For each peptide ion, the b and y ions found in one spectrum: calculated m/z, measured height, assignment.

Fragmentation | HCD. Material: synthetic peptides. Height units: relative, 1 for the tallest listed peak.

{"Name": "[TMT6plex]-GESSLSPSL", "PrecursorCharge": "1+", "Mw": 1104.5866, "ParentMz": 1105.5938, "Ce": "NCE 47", "peak_mz": [132.102, 219.134, 287.192, 316.187, 416.234, 503.266, 590.298, 703.382], "ab": [0.030, 0.080, 0.570, 0.050, 1.000, 0.810, 0.550, 0.040], "label": ["y1", "y2", "b1", "y3", "b2", "b3", "b4", "b5"]}

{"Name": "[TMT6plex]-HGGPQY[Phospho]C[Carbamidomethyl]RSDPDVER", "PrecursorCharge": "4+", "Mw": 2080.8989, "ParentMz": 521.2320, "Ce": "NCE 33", "peak_mz": [175.119, 184.118, 212.629, 241.140, 289.666, 304.162, 308.158, 353.695, 367.229, 403.230, 422.520, 424.251, 451.530, 475.210, 481.272, 487.239, 489.873, 518.257, 522.224, 534.552, 553.559, 555.225, 560.566, 567.254, 572.566, 615.310, 688.769, 706.383, 730.337, 734.306, 752.798, 801.324, 817.369, 829.835, 840.345, 858.346, 889.880], "ab": [0.170, 0.150, 0.190, 0.300, 0.050, 0.040, 0.130, 0.230, 0.240, 0.270, 0.020, 0.130, 0.020, 0.060, 0.980, 0.020, 0.910, 0.080, 0.020, 0.780, 0.060, 0.020, 0.120, 0.160, 0.030, 1.000, 0.480, 0.030, 0.020, 0.120, 0.170, 0.150, 0.020, 0.020, 0.090, 0.030, 0.020], "label": ["y1", "b1²⁺", "b2²⁺", "b3²⁺", "b4²⁺", "y2", "y5²⁺", "b5²⁺", "b1", "y3", "b8³⁺", "b2", "b9³⁺", "b6²⁺", "b3", "y8²⁺", "b10³⁺", "y4", "b11³⁺", "y12³⁺", "y13³⁺", "b7²⁺", "b12³⁺", "y9²⁺", "y14³⁺", "y5", "y10²⁺", "b5", "y6", "b10²⁺", "y11²⁺", "y12²⁺", "y7", "y13²⁺", "b12²⁺", "y14²⁺", "b13²⁺"]}

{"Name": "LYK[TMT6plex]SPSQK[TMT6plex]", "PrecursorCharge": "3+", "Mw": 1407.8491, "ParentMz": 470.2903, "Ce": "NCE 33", "peak_mz": [277.155, 317.710, 344.713, 376.276, 388.229, 504.334, 566.858, 591.366, 634.413, 648.390, 688.419, 721.445, 775.451], "ab": [0.260, 0.300, 0.560, 0.760, 0.150, 0.610, 1.000, 1.000, 0.240, 0.280, 1.000, 0.520, 0.210], "label": ["b2", "b3²⁺", "y4²⁺", "y1", "y5²⁺", "y2", "y6²⁺", "y3", "b3", "y7²⁺", "y4", "b4", "y5"]}

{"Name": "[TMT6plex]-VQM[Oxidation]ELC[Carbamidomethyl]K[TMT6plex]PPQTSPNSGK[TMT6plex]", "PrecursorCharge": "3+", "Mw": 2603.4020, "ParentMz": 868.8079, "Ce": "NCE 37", "peak_mz": [329.239, 366.216, 376.276, 433.297, 457.297, 520.329, 572.812, 604.333, 621.338, 634.372, 682.378, 730.904, 731.425, 733.375, 799.967, 818.457, 843.460, 846.459, 879.982, 893.983, 919.505, 936.524, 937.499, 1001.046, 1006.490, 1043.047, 1047.563, 1086.563, 1115.074, 1138.593, 1144.616, 1241.669, 1363.748], "ab": [0.510, 0.050, 0.160, 0.210, 0.320, 0.220, 0.060, 0.030, 0.490, 0.110, 0.210, 0.030, 1.000, 0.070, 0.130, 0.470, 0.100, 0.050, 0.110, 0.030, 0.360, 0.100, 0.030, 0.060, 0.050, 0.070, 0.100, 0.050, 0.020, 0.020, 0.400, 0.800, 0.030], "label": ["b1", "y5²⁺", "y1", "y2", "b2", "y3", "y9²⁺", "b3", "y10²⁺", "y4", "b7²⁺", "b8²⁺", "y5", "b4", "y11²⁺", "y6", "b10²⁺", "b5", "y12²⁺", "b11²⁺", "y7", "y13²⁺", "b12²⁺", "y14²⁺", "b6", "b14²⁺", "y8", "b15²⁺", "b16²⁺", "y16²⁺", "y9", "y10", "b7"]}

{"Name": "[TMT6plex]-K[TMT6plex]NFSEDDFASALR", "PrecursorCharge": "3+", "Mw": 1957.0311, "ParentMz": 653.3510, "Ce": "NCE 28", "peak_mz": [175.119, 288.203, 294.218, 351.239, 359.240, 424.773, 446.272, 468.289, 517.309, 532.811, 587.428, 590.324, 647.838, 664.378, 721.372, 756.890, 779.405, 800.406, 835.925, 892.467, 894.432, 1023.474, 1110.506, 1257.575], "ab": [0.557, 0.029, 0.143, 0.157, 0.029, 0.243, 0.057, 0.129, 0.100, 0.271, 0.029, 0.543, 1.000, 0.486, 0.171, 0.129, 0.200, 0.129, 0.143, 0.100, 0.071, 0.043, 0.071, 0.029], "label": ["y1", "y2", "b1²⁺", "b2²⁺", "y3", "b3²⁺", "y4", "b4²⁺", "y5", "b5²⁺", "b1", "b6²⁺", "b7²⁺", "y6", "b8²⁺", "b9²⁺", "y7", "b10²⁺", "b11²⁺", "b12²⁺", "y8", "y9", "y10", "y11"]}

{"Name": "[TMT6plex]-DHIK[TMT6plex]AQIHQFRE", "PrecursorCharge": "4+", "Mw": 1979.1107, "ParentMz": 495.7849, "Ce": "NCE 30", "peak_mz": [148.060, 241.632, 298.174, 318.204, 341.883, 345.197, 358.677, 384.569, 415.219, 422.264, 451.230, 462.600, 467.950, 476.803, 482.256, 500.295, 510.637, 512.321, 514.767, 545.981, 559.659, 576.351, 579.289, 632.893, 693.396, 701.422, 716.347, 829.432, 957.490], "ab": [0.430, 0.080, 0.050, 0.230, 0.210, 0.290, 0.420, 0.770, 0.100, 0.240, 0.230, 0.040, 0.280, 0.150, 0.290, 0.080, 0.190, 0.280, 0.040, 0.270, 0.040, 1.000, 0.770, 0.680, 0.110, 0.070, 0.730, 0.120, 0.030], "label": ["y1", "b2²⁺", "b3²⁺", "b4³⁺", "b5³⁺", "b1", "y5²⁺", "b6³⁺", "y6²⁺", "b7³⁺", "y3", "y9³⁺", "b8³⁺", "b4²⁺", "b2", "y10³⁺", "b9³⁺", "b5²⁺", "y8²⁺", "y11³⁺", "b10³⁺", "b6²⁺", "y4", "b7²⁺", "y9²⁺", "b8²⁺", "y5", "y6", "y7"]}

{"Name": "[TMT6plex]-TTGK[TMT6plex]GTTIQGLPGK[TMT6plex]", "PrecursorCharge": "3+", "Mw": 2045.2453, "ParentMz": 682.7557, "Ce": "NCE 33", "peak_mz": [265.679, 331.218, 376.276, 423.776, 432.266, 433.297, 452.287, 502.811, 530.350, 553.335, 609.877, 643.434, 673.906, 700.456, 702.417, 758.959, 828.514, 858.525, 941.598], "ab": [0.120, 0.060, 0.080, 0.020, 0.020, 0.070, 0.020, 0.070, 1.000, 0.200, 0.300, 0.060, 0.380, 0.200, 0.630, 0.580, 0.080, 0.060, 0.030], "label": ["y3²⁺", "b1", "y1", "b4²⁺", "b2", "y2", "b5²⁺", "b6²⁺", "y3", "b7²⁺", "b8²⁺", "y4", "b9²⁺", "y5", "b10²⁺", "b11²⁺", "y6", "y13²⁺", "y7"]}

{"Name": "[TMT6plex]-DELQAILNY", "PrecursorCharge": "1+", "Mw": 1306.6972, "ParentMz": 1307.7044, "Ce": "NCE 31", "peak_mz": [296.124, 345.197, 474.240, 587.324, 715.382, 786.419, 899.504, 1012.588, 1126.631], "ab": [0.010, 0.150, 0.350, 0.340, 0.730, 1.000, 0.510, 0.130, 0.040], "label": ["y2", "b1", "b2", "b3", "b4", "b5", "b6", "b7", "b8"]}

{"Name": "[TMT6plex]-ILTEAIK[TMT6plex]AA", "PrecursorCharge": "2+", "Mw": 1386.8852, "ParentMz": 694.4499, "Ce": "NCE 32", "peak_mz": [343.254, 456.338, 518.350, 557.386, 614.407, 631.434, 649.926, 686.429, 702.471, 757.466, 831.514, 870.550, 932.561, 1045.646], "ab": [0.800, 0.450, 0.290, 0.180, 1.000, 0.170, 0.880, 0.290, 0.310, 0.210, 0.140, 0.180, 0.340, 0.470], "label": ["b1", "b2", "y3", "b3", "b7²⁺", "y4", "b8²⁺", "b4", "y5", "b5", "y6", "b6", "y7", "y8"]}

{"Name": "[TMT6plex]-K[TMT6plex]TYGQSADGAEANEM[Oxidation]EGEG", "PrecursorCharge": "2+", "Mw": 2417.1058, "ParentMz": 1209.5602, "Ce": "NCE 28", "peak_mz": [538.181, 587.428, 667.224, 683.872, 688.476, 719.391, 781.267, 783.912, 819.430, 851.539, 852.304, 876.452, 908.561, 940.973, 981.347, 1014.491, 1036.619, 1052.384, 1079.012, 1107.523, 1109.405, 1123.651, 1172.044, 1194.688, 1224.432, 1295.469, 1309.715, 1366.737, 1437.774, 1566.816, 1637.854], "ab": [0.290, 0.310, 0.110, 0.030, 0.130, 0.080, 0.170, 0.260, 0.230, 0.190, 0.170, 0.250, 0.120, 0.510, 0.100, 0.340, 0.260, 0.030, 0.480, 0.140, 0.410, 0.150, 0.550, 0.220, 0.060, 0.040, 1.000, 0.070, 0.170, 0.160, 0.110], "label": ["y5", "b1", "y6", "b9²⁺", "b2", "b10²⁺", "y7", "b11²⁺", "b12²⁺", "b3", "y8", "b13²⁺", "b4", "b14²⁺", "y9", "b15²⁺", "b5", "y10", "b16²⁺", "b17²⁺", "y11", "b6", "b18²⁺", "b7", "y12", "y13", "b8", "b9", "b10", "b11", "b12"]}

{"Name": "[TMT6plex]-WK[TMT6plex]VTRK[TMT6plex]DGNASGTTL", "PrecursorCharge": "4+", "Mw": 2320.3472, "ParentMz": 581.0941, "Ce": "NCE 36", "peak_mz": [132.102, 233.150, 377.246, 436.792, 496.332, 534.675, 553.682, 591.696, 615.375, 636.042, 644.386, 663.393, 697.076, 730.758, 801.508, 953.560, 994.586], "ab": [0.800, 0.925, 0.025, 0.025, 0.025, 0.900, 0.025, 0.075, 0.125, 0.050, 0.275, 1.000, 0.975, 0.350, 0.025, 0.050, 0.050], "label": ["y1", "y2", "b5³⁺", "b3²⁺", "b6³⁺", "b7³⁺", "b8³⁺", "b9³⁺", "b10³⁺", "y14³⁺", "b11³⁺", "b12³⁺", "b13³⁺", "b14³⁺", "b7²⁺", "y14²⁺", "b12²⁺"]}

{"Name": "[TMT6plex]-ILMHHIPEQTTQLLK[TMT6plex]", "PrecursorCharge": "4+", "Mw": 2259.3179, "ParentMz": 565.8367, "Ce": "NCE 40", "peak_mz": [245.184, 343.254, 362.723, 376.276, 400.897, 431.252, 443.583, 456.338, 487.794, 489.360, 536.320, 587.379, 600.842, 602.444, 664.871, 715.395, 724.438, 730.502, 765.919, 768.951, 831.550, 861.497, 974.581], "ab": [0.020, 0.100, 0.040, 1.000, 0.040, 0.770, 0.020, 0.180, 0.420, 0.920, 0.030, 0.340, 0.160, 0.400, 0.060, 0.010, 0.820, 0.130, 0.010, 0.010, 0.020, 0.470, 0.330], "label": ["y2²⁺", "b1", "b4²⁺", "y1", "b8³⁺", "b5²⁺", "b9³⁺", "b2", "b6²⁺", "y2", "b7²⁺", "b3", "b8²⁺", "y3", "b9²⁺", "b10²⁺", "b4", "y4", "b11²⁺", "y11²⁺", "y5", "b5", "b6"]}